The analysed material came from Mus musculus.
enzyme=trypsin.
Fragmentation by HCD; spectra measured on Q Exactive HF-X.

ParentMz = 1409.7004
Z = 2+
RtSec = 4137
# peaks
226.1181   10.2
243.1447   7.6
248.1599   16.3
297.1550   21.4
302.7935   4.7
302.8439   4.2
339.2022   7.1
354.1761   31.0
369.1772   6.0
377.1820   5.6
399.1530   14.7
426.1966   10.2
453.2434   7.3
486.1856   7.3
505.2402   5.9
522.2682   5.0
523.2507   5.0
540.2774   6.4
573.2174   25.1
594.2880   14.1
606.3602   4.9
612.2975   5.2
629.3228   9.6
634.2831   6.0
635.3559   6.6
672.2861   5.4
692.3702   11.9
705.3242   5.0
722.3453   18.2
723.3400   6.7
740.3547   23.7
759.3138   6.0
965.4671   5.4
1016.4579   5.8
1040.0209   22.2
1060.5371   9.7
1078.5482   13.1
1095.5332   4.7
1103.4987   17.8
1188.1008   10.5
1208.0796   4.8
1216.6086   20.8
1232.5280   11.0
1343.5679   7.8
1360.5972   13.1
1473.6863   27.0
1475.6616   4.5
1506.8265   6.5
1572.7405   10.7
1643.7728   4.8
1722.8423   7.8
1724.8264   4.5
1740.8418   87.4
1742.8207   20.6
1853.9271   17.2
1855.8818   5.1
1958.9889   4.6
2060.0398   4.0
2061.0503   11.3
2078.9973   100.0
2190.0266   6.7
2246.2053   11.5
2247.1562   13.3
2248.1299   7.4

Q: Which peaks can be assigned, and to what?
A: 248.1599 -> y2; 399.1530 -> y3; 486.1856 -> y4; 573.2174 -> y5; 672.2861 -> y6; 759.3138 -> y7; 1016.4579 -> y9; 1103.4987 -> y10; 1232.5280 -> y11; 1360.5972 -> y12; 1473.6863 -> y13; 1572.7405 -> y14; 1643.7728 -> y15; 1740.8418 -> y16; 1853.9271 -> y17; 1040.0209 -> y19^2; 1188.1008 -> y22^2; 1216.6086 -> y23^2; 612.2975 -> b7; 740.3547 -> b8; 965.4671 -> b10; 1078.5482 -> b11; 1343.5679 -> y12-NH3; 1722.8423 -> y16-H2O; 1095.5332 -> y20-NH3^2; 1208.0796 -> y23-NH3^2; 369.1772 -> b4-H2O; 426.1966 -> b5-H2O; 523.2507 -> b6-H2O; 594.2880 -> b7-H2O; 722.3453 -> b8-H2O; 1060.5371 -> b11-H2O; 226.1181 -> int QP; 297.1550 -> int PAQ; 339.2022 -> int PQL; 354.1761 -> int QPQ; 522.2682 -> int PAQPQ; 606.3602 -> int PQLPAV

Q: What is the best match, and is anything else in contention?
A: EASVGPAQPQLPAVLQESRTSVSSC(triox)TK
Chance of being right: 0.90